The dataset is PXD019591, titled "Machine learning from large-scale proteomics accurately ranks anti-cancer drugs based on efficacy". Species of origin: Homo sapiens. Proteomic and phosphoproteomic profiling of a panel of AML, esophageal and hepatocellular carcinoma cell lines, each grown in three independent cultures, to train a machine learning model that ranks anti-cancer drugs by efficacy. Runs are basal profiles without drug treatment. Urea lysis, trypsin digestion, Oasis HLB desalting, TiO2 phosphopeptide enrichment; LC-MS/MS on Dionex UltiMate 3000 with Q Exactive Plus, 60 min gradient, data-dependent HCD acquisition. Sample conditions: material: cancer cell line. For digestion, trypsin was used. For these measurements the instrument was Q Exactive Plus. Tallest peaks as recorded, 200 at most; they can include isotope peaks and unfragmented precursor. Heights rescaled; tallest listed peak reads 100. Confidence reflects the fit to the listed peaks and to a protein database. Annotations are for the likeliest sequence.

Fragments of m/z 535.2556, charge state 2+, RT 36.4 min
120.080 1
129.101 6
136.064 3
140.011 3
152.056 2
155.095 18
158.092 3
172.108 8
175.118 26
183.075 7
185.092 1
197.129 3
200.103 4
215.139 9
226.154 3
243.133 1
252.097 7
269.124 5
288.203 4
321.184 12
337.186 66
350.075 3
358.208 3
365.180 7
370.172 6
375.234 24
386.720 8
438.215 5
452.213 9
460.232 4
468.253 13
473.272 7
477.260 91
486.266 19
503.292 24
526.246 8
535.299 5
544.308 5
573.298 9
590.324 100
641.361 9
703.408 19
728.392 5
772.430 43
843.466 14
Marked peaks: 175.118 -> y1 +R, 288.203 -> y2 +I, 375.234 -> y3 +S, 503.292 -> y4 +Q, 590.324 -> y5 +S, 703.408 -> y6 +L, 200.103 -> b2 +QA, 158.092 -> y1-NH3, 358.208 -> y3-NH3, 573.298 -> y5-NH3, 772.430 -> y7-H3PO4, 386.720 -> y7-H3PO4²⁺, 843.466 -> y8-H3PO4, 183.075 -> b2-NH3, 269.124 -> b3-H3PO4, 350.075 -> b3-NH3, 172.108 -> a2, 486.266 -> precursor-H3PO4²⁺, 526.246 -> precursor-H2O²⁺
Suggested sequence: QAS[Phospho]LSQSIR
Chance of being right: 0.99
Could also be: none
PTMs: phosphorylation on S3
Mass error: +0.1 ppm
Bond coverage: 7 of 8
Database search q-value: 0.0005
Protein match: Inactive rhomboid protein 2 (RHBDF2, Q6PJF5)
Position in protein: 111-119
Organism: Homo sapiens
Stretches of unproven order: Q1-A2